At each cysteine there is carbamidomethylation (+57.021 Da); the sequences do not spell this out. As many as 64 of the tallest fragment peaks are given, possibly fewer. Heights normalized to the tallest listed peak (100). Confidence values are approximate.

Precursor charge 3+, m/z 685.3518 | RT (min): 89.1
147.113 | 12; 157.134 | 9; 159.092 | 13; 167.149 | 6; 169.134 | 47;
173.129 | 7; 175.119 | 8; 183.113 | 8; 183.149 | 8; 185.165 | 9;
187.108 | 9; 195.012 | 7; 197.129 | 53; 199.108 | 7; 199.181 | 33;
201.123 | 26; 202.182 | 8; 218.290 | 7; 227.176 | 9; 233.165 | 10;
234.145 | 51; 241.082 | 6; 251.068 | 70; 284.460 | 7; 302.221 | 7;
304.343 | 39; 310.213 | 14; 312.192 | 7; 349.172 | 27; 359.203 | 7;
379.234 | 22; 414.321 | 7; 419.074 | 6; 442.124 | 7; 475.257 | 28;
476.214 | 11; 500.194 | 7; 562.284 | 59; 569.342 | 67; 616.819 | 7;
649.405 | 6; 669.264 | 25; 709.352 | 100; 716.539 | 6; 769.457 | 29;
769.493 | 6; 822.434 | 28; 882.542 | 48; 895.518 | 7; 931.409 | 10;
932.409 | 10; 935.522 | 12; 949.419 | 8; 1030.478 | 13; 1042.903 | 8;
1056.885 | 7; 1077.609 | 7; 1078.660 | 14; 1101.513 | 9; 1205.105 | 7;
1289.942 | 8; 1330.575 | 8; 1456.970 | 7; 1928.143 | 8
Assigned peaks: 147.113 y1, 234.145 y2, 349.172 y3, 562.284 y6, 709.352 y7, 822.434 y8, 931.409 b9-H2O, 932.409 b9-H2O iso1, 935.522 y9, 949.419 b9, 1030.478 b10-H2O, 1101.513 b11-H2O
Sequence: EGAM[+15.9949]SRPFGVALLFGGVDSK
Confidence: 90%
Could also be: none close
Chemical formula: C91H144N24O28S
Theoretical neutral mass: 2053.0303 Da
Precursor mass error: +1.6 ppm
Share of listed intensity explained: 30%
Backbone bonds with an ion: 8 of 19
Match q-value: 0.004
Neutral mass: 2053.034 Da
Residues the ladder does not order: E1-G9, V10-A11, G15-V17

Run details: Enzyme used for proteolysis: trypsin. Recorded on Q Exactive.